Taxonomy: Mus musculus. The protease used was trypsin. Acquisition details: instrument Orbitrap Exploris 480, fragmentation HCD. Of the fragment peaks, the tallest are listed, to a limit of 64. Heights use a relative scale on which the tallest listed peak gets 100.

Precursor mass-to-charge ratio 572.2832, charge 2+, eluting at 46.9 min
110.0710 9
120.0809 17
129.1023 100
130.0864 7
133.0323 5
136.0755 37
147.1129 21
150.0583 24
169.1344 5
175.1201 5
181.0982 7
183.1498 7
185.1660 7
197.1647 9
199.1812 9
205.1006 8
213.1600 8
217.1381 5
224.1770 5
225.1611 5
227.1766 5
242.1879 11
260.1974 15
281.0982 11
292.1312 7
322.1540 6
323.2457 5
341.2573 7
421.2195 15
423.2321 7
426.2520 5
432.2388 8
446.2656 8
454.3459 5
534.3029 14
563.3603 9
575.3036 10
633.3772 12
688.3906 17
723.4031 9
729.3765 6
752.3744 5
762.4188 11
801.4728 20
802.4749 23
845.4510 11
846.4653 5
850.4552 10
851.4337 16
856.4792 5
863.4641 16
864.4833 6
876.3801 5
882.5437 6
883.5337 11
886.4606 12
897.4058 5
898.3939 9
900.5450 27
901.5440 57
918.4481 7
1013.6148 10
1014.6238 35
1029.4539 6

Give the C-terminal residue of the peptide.
M, that is, methionine.

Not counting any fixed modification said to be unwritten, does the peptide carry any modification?
No modification to report.

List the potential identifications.
PSHVIVETMM
Conf.: very strong
Other possibilities: -

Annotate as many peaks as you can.
y1 150.06; b8 863.46; b4 421.22; b5 534.30; b6 633.38; b8-H2O 845.45; b7 762.42; y2 281.10; H immonium 110.07; b8^2 432.24; b8-H2O^2 423.23; b3 322.15

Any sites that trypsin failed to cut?
Zero missed sites.

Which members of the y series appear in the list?
y1 and y2.

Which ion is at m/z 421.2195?
m/z 421.2195 corresponds to b4, i.e. the first 4 residues (PSHV), charge 1+.

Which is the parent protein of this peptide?
Sodium- and chloride-dependent taurine transporter (Slc6a6, O35316), residues 612 to 621.